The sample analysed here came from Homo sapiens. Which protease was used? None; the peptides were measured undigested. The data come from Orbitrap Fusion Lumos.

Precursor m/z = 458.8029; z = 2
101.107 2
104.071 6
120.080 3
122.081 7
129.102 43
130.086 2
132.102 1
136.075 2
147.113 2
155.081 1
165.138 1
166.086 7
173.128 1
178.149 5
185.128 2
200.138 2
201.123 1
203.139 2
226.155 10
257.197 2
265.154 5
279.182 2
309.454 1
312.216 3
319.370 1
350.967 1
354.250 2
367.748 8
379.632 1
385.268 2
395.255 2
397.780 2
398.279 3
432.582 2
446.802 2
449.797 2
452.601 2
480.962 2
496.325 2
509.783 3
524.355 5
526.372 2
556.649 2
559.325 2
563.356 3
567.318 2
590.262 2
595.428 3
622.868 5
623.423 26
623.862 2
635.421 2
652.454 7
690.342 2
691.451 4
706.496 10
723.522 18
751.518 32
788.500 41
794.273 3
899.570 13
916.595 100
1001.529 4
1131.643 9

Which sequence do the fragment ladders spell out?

The neutral mass of the precursor (m/z 458.8029, 2+) is 915.591 Da.

Starting from water plus a proton (19.018), the y series reads from the C-terminus:
y1 166.086: +147.068 = F
y2 265.154: +99.068 = V
y(n) 563.356: +298.202 = an unassigned stretch
y(n) 691.451: +128.095 = K
y(n) 788.500: +97.049 = P
From the final y ion to the full peptide (MH+): 128.10 = K

Take a proton (1.007) as the start and read the b series from the N-terminus:
b2 226.155: +225.148 = a gap that fits K + P (order open)
b3 354.250: +128.095 = K
b(n) 652.454: +298.204 = an unassigned stretch
b(n) 751.518: +99.064 = V
Interval from the last b ion to the full peptide (MH+ less H2O): 147.07 = F

From these steps alone: KPK<298.204>VF.

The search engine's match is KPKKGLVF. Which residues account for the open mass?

- KGL: calculated 298.200, observed 298.204
Peptide mass: 915.591 Da (calculated).

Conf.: 0.99
Assignments: 166.09 -> y1, 265.15 -> y2, 563.36 -> y5, 691.45 -> y6, 788.50 -> y7, 226.16 -> b2, 354.25 -> b3, 652.45 -> b6, 751.52 -> b7, 635.42 -> b6-NH3, 367.75 -> b7-NH3^2, 101.11 -> a1, 723.52 -> a7, 449.80 -> prec-H2O^2, 916.60 -> prec, 398.28 -> int. KGLV, 524.36 -> int. PKKGL, 623.42 -> int. PKKGLV, 120.08 -> immonium F